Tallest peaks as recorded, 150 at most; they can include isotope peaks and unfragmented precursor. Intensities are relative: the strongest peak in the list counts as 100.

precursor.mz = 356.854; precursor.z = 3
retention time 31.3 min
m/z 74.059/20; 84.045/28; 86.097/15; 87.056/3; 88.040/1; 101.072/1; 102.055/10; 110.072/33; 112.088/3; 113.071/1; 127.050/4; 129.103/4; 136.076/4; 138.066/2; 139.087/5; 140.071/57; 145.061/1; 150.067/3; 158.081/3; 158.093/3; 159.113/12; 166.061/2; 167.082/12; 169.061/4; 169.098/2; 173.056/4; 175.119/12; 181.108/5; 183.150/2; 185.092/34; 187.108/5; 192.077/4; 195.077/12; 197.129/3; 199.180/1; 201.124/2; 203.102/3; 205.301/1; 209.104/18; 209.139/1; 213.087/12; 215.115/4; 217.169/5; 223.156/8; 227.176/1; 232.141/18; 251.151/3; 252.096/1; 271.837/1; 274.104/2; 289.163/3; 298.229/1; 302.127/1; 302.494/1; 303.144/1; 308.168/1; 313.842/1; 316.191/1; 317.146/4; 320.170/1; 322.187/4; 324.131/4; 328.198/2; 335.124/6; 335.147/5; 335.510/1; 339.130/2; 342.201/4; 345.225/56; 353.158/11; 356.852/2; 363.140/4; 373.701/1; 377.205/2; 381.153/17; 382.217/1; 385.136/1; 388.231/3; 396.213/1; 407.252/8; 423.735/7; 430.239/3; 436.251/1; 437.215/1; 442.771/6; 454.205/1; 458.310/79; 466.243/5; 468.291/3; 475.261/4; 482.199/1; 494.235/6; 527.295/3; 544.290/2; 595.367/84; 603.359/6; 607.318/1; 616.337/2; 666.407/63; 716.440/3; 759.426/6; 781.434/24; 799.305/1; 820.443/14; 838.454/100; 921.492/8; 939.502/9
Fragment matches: 175.119 = y1, 232.141 = y2, 345.225 = y3, 458.310 = y4, 595.367 = y5, 666.407 = y6, 781.434 = y7, 838.454 = y8, 939.502 = y9, 158.093 = y1-NH3, 215.115 = y2-NH3, 328.198 = y3-NH3, 382.217 = y7-H2O++, 820.443 = y8-H2O, 921.492 = y9-H2O, 213.087 = b2-H2O, 385.136 = b4-H2O, 102.055 = a1, 203.102 = a2, 356.852 = prec+++, 145.061 = GD-CO internal, 173.056 = GD internal, 181.108 = AH-CO internal, 199.180 = II-CO internal, 209.104 = AH internal, 223.156 = HI-CO internal, 227.176 = II internal, 251.151 = HI internal, 274.104 = TGD internal, 322.187 = AHI internal, 324.131 = DAH internal, 381.153 = GDAH internal, 437.215 = DAHI internal, 74.059 = Imm-T, 84.045 = Imm-E-H2O, 86.097 = Imm-L/I, 88.040 = Imm-D, 110.072 = Imm-H, 112.088 = Imm-R-NH3
Peptide: ETGDAHIIGR (0.99)
Formula: C44H73N15O16
Monoisotopic mass: 1067.5360 Da
Matched intensity: 69%
Cleavages seen: 9 of 9
Measured neutral mass: 1067.540 Da
Residues whose order the peaks leave open: none

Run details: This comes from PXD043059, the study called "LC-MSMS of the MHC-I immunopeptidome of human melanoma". Organism of origin: Homo sapiens. Recorded for this sample: extract: MHC class I immunoprecipitated peptides. No digest: the peptides were measured without adding a protease. The peptides were measured on orbitrap.